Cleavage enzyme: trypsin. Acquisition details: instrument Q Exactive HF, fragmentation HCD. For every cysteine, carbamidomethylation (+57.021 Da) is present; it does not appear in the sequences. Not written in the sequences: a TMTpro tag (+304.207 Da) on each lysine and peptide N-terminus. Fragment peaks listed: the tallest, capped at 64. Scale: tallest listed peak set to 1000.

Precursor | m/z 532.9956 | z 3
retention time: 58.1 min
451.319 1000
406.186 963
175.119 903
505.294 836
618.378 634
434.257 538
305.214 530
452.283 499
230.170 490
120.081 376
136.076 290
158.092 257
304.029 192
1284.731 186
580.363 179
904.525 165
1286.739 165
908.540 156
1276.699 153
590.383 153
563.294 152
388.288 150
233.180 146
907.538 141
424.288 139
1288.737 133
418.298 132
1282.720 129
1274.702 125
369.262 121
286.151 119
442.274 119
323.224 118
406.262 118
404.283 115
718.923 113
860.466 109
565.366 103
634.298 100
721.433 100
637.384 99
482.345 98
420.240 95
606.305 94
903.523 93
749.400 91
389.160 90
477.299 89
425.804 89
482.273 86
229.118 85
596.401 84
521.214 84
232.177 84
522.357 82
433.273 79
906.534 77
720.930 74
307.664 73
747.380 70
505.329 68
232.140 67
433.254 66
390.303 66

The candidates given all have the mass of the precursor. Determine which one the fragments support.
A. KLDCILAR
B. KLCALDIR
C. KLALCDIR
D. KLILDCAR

D, sequence KLILDCAR. Looking at matched b and y ions, we get 5 for A, 5 for B, 5 for C and 10 for D.

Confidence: high
Assigned peaks: 158.092 -> y1-NH3 | 175.119 -> y1 | 305.214 -> cleaved tag | 369.262 -> b1++ | 389.160 -> y3-NH3 | 406.186 -> y3 | 425.804 -> b2++ | 482.345 -> b3++ | 521.214 -> y4 | 596.401 -> b5++ | 634.298 -> y5 | 747.380 -> y6 | 860.466 -> y7